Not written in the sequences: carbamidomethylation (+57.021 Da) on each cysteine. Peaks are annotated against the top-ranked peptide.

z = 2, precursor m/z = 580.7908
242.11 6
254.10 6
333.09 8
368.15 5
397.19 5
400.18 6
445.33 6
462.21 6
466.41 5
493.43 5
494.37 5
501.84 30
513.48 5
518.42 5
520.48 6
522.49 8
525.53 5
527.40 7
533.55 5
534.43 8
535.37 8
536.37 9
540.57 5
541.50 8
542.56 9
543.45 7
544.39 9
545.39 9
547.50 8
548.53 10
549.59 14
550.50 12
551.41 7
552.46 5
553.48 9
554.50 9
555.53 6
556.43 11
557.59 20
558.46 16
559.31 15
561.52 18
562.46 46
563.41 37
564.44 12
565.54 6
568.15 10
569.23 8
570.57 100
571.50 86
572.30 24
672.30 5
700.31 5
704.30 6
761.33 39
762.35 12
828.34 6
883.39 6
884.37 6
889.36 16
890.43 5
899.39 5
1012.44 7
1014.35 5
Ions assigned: y3 (333.09); y4 (462.21); y6 (704.30); y7 (761.33); y8 (889.36); y9^2 (501.84); b4 (400.18); b8 (828.34); b10 (1014.35); y10-H2O^2 (536.37); b3-H2O (254.10); b6-H2O (568.15); y7 M+1 (762.35); y8 M+1 (890.43)
Plausible peptides: {"ASLQGELEGEK": "high, 99%"}
Theoretical neutral mass: 1159.5721 Da; Bonds covered: 7 of 10; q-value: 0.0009; Order not shown by the fragments: A1-S2, E6-L7, G9-E10

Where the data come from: Peptides were generated by digestion with trypsin. These spectra were measured on LTQ Orbitrap Velos. Low-resolution MS/MS; allow 0.5 m/z on fragment masses.